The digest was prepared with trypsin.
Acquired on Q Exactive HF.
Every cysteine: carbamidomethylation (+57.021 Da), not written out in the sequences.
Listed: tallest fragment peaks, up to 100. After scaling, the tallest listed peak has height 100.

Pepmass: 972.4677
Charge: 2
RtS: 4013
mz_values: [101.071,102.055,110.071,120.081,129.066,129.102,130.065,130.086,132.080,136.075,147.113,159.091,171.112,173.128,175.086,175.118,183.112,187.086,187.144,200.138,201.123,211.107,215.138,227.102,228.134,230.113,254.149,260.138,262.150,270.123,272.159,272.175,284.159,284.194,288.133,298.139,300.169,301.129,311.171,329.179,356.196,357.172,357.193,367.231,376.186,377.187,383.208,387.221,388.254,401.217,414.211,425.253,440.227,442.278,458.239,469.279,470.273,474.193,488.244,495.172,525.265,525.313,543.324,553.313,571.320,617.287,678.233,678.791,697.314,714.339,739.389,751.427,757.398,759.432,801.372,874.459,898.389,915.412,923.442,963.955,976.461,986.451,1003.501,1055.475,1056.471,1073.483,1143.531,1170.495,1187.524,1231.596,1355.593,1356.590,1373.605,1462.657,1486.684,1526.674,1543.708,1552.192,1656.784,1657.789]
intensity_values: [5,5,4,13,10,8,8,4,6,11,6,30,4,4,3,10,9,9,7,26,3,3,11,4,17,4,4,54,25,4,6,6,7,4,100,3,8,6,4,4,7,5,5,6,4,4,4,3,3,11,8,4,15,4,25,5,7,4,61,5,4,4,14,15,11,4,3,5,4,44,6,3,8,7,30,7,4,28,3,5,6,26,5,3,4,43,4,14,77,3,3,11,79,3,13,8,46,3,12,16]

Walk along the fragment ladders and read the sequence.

The precursor at m/z 972.4677 with charge 2+ has a neutral mass of 1942.921 Da.

y series, read from the C-terminus, beginning at water plus a proton (19.018):
y1 175.118: +156.100 = R
y2 262.150: +87.032 = S
y4 488.244: +226.094 = a gap that could be E + P
y5 617.287: +129.043 = E
y6 714.339: +97.052 = P
y7 801.372: +87.033 = S
y8 915.412: +114.040 = N
y9 986.451: +71.039 = A
y10 1073.483: +87.032 = S
y11 1187.524: +114.041 = N
y12 1373.605: +186.081 = W
y13 1486.684: +113.079 = L/I
y14 1543.708: +57.024 = G
y15 1656.784: +113.076 = L/I
Intact peptide (MH+) less the final y ion: 287.14 = a gap that could be M + R, or T + W

For the b series, read from the N-terminus and start from a proton (1.007):
b2 288.133: +287.126 = a gap that could be M + R, or T + W
b3 401.217: +113.084 = L/I
b4 458.239: +57.022 = G
b5 571.320: +113.081 = L/I
b6 757.398: +186.078 = W

From these steps alone: <gap 287.126>LGLWNSANSPE<gap 226.094>SR. Each L may be isoleucine.

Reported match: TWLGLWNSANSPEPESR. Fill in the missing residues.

TW weighs 287.127, for the gap of 287.126.
PE weighs 226.095, for the gap of 226.094.
Whole peptide: calculated 1942.917 Da, measured 1942.921.

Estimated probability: 99%
Interpreted peaks:
  288.13 b2
  1373.61 y12
  1187.52 y11
  488.24 y4
  260.14 a2
  1543.71 y14
  714.34 y6
  1073.48 y10
  159.09 immonium W
  801.37 y7
  915.41 y8
  986.45 y9
  458.24 b4
  262.15 y2
  1657.79 y15 13C
  553.31 b5-18
  440.23 b4-18
  543.32 a5
  1170.50 y11-17
  1486.68 y13
  1656.78 y15
  401.22 b3
  571.32 b5
  175.12 y1
  414.21 int(LWN)
  757.40 b6
  1526.67 y14-17
  300.17 int(WL)
  470.27 int(WLGL)
  272.18 int(WL-28)
  739.39 b6-18
  301.13 int(WN)
  357.19 int(WLG)
  963.96 parent-17(2+)
  678.79 y12-17(2+)
  102.06 immonium E
  270.12 b2-18
  617.29 y5
  227.10 int(PE)
  697.31 y6-17
  171.11 int(LG)
  1056.47 y10-18 13C
  383.21 b3-18
  284.19 int(LGL)
  898.39 y8-17
  1355.59 y12-18
  1055.48 y10-18